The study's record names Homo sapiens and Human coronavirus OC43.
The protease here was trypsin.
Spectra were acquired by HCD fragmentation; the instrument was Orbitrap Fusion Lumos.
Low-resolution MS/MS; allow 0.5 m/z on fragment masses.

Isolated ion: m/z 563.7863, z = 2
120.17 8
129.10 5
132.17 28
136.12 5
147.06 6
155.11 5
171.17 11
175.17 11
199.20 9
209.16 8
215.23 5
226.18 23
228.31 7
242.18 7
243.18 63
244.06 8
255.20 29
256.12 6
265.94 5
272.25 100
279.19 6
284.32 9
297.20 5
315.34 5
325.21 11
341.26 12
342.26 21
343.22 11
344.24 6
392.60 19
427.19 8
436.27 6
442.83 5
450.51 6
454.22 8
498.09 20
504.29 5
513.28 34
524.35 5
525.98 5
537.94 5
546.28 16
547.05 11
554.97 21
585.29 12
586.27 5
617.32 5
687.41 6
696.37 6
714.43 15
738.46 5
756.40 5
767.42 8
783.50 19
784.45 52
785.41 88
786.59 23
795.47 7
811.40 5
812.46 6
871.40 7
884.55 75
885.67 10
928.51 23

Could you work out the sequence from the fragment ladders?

Charge 2+ and m/z 563.7863 put the neutral mass of the precursor at 1125.558 Da.

y ions in order from the C-terminus, measured from water plus a proton (19.018):
y1 147.06: +128.04 = K/Q
y2 284.32: +137.26 = H
y3 341.26: +56.94 = G
y4 454.22: +112.96 = L/I
y5 585.29: +131.07 = M
y6 714.43: +129.14 = E
y7 785.41: +70.98 = A
y8 884.55: +99.14 = V
Mass difference, last y ion to MH+: 242.02 = perhaps E + L/I, or K/Q + N (order unknown)

From a start of one proton (1.007), the b ions read from the N-terminal end:
b2 243.18: +242.17 = perhaps E + L/I, or K/Q + N (order unknown)
b3 342.26: +99.08 = V

Result: [242.17 Da]VAEMLGH(K/Q), incomplete where a mass is shown. L is written for L/I.

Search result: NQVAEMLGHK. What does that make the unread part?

NQ accounts for the 242.17 gap (calc. 242.102).
Calculated mass 1125.560 Da; observed 1125.558 Da.

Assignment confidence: 0.99
Identified fragments: y1-H2O (129.10); y1 (147.06); a2 (215.23); b2-NH3 (226.18); b2 (243.18); y2 (284.32); b3-NH3 (325.21); y3 (341.26); b3 (342.26); y4-H2O (436.27); y8 2+ (442.83); y4 (454.22); b5-H2O (524.35); p-H2O 2+ (554.97); y5 (585.29); y5 isotope (586.27); y6-H2O (696.37); y6 (714.43); y7-H2O (767.42); y7 (785.41); y7 isotope (786.59); y8 (884.55); y8 isotope (885.67)